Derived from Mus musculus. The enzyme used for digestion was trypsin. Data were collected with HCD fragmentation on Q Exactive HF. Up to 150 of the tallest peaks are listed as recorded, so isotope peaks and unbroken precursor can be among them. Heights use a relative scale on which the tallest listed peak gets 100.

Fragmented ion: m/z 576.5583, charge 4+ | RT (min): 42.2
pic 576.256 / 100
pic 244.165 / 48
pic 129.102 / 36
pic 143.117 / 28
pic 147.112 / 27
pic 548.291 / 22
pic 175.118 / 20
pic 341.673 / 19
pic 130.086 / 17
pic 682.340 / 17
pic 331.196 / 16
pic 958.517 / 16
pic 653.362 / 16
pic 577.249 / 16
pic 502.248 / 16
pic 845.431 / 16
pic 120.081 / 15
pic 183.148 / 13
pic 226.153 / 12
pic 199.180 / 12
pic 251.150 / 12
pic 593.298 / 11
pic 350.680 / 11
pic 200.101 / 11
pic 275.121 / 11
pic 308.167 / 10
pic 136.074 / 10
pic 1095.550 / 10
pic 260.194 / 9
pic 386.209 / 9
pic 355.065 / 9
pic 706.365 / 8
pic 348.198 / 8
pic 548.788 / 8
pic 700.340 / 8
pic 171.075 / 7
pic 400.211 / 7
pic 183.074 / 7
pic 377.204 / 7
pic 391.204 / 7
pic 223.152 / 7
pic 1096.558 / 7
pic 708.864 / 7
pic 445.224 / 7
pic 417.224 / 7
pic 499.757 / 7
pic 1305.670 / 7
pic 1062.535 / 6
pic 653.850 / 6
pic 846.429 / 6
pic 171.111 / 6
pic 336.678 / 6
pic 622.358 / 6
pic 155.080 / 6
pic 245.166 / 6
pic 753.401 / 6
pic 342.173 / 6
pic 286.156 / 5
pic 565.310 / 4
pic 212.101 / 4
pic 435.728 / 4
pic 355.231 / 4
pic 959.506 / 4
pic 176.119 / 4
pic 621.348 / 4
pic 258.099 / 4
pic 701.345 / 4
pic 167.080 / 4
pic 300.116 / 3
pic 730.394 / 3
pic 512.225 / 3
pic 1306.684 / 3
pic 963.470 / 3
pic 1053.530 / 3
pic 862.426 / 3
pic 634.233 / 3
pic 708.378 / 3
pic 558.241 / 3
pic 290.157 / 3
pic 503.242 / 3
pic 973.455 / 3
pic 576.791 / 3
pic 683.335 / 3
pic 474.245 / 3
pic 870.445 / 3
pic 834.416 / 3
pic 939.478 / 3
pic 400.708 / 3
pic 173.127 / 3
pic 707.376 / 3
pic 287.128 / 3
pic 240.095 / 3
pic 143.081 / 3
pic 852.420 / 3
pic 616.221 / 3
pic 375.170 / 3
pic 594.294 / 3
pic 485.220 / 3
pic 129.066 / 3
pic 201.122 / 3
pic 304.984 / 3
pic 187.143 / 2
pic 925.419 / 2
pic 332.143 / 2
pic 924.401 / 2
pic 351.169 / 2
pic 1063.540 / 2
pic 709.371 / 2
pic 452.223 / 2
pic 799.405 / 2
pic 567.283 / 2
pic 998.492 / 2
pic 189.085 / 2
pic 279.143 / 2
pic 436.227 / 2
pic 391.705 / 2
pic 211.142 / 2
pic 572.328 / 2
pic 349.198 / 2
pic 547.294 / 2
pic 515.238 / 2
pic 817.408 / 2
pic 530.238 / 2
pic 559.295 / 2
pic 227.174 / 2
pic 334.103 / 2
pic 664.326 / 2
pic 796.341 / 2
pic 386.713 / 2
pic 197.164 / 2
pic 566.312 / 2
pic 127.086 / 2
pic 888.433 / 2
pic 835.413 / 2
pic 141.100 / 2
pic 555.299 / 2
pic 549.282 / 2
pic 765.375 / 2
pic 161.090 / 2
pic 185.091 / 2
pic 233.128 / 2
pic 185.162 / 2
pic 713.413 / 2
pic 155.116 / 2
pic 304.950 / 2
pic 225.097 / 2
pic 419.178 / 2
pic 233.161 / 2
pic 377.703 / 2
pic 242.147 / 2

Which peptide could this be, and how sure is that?
GIHHGPTVAQPIHLDSAQLSPK, 99%

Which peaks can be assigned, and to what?
internal GP-CO: 127.086
y1-H2O: 129.102
y1-NH3: 130.086
a2: 143.117
y1: 147.112
internal GP: 155.080
internal SP-H2O: 167.080
b2: 171.111
internal TV-CO: 173.127
internal PI-CO: 183.148
internal SP: 185.091
internal AQ: 200.101
internal TV: 201.122
internal PI: 211.142
internal IH-CO: 223.152
y2-H2O: 226.153
internal QL: 242.147
y2: 244.165
y2 isotope: 245.166
internal IH: 251.150
internal HH: 275.121
b3-H2O: 290.157
b3: 308.167
y3: 331.196
internal HHG: 332.143
b7-H2O 2+: 341.673
b7-H2O 2+ isotope: 342.173
internal PIH: 348.198
internal PIH isotope: 349.198
b7 2+: 350.680
b8-H2O 2+: 391.204
b8-H2O 2+ isotope: 391.705
b8 2+: 400.211
b8 2+ isotope: 400.708
b9 2+: 435.728
b9 2+ isotope: 436.227
b4: 445.224
b10 2+: 499.757
b5: 502.248
b11 2+: 548.291
y5-NH3: 555.299
y5: 572.328
y12 2+: 653.362
b7-H2O: 682.340
b7: 700.340
b7 isotope: 701.345
y13-H2O 2+: 708.378
y13-NH3 2+: 708.864
y13-NH3 2+ isotope: 709.371
y7: 730.394
b8: 799.405
y8: 845.431
y8 isotope: 846.429
b9: 870.445
y9: 958.517
b10: 998.492
b11: 1095.550
b11 isotope: 1096.558